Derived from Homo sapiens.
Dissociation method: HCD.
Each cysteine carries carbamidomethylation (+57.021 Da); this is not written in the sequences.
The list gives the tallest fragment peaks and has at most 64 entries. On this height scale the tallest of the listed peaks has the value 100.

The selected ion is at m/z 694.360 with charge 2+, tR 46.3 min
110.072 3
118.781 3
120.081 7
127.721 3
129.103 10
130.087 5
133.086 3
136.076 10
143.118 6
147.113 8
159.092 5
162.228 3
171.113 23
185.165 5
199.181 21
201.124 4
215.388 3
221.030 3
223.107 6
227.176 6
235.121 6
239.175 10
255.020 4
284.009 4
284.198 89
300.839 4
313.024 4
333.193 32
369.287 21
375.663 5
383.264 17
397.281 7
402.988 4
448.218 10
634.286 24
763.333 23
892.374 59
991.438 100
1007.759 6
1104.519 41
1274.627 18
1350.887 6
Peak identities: 147.113 -> y1 +K, 333.193 -> y2 +W, 448.218 -> y3 +D, 634.286 -> y5 +GE, 763.333 -> y6 +E, 892.374 -> y7 +E, 991.438 -> y8 +V, 1104.519 -> y9 +I, 1274.627 -> y11 +GL, 171.113 -> b2 +IG, 284.198 -> b3 +L, 397.281 -> b4 +I, 129.103 -> y1-H2O, 130.087 -> y1-NH3, 143.118 -> a2, 369.287 -> a4, 199.181 -> int LI-CO, 227.176 -> int LI, 383.264 -> int GLIV, 159.092 -> immonium W
Top hit: IGLIVEEGEDWK
How sure: near certain, 99%
PTMs: none
Formula: C63H98N14O21
Monoisotopic mass: 1386.7031 Da
Matched intensity: 83%
Bond coverage: 10 of 11
Source protein: Pyruvate dehydrogenase protein X component, mitochondrial (PDHX, O00330)
Taxon: Homo sapiens
Measured neutral mass: 1386.705 Da
Residues the ladder does not order: G8-E9